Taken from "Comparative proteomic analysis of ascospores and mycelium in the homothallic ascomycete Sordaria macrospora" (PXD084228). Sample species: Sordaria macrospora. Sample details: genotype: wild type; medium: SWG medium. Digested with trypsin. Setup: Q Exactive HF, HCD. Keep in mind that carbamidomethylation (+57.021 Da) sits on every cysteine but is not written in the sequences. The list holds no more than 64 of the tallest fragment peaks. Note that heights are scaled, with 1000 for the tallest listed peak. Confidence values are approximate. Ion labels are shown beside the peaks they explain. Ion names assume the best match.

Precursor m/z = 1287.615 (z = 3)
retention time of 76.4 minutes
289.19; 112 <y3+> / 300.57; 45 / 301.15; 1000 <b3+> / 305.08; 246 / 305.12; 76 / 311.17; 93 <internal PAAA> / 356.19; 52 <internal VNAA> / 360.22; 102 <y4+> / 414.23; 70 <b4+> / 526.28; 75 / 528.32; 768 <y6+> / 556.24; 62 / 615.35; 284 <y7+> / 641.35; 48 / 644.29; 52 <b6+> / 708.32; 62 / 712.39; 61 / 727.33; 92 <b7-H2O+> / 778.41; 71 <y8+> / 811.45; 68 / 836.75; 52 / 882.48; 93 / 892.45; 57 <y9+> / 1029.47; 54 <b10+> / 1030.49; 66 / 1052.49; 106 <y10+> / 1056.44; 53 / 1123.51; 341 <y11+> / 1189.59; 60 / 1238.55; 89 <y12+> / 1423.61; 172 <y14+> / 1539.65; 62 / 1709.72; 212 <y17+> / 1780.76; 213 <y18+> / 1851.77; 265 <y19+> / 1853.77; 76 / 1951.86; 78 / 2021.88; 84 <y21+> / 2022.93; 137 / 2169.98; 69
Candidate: TQALDDTVNAAVSVGIHFAVAAGNDNADACNYSPAAAAK
Confidence: highly likely, 90%
Formula: C163H254N48O59S
Share of listed intensity explained: 74%
Cleavages seen: 18 of 38
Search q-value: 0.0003
From protein: Uncharacterized protein (SMACR_01351, A0A8S8ZR45)
Species: Sordaria macrospora
Precursor neutral mass: 3859.823 Da
Residues the ladder does not order: T1-A3, T7-A10, A11-F18, A19-V20, G23-D25, N26-A27, P34-A35, A37-K39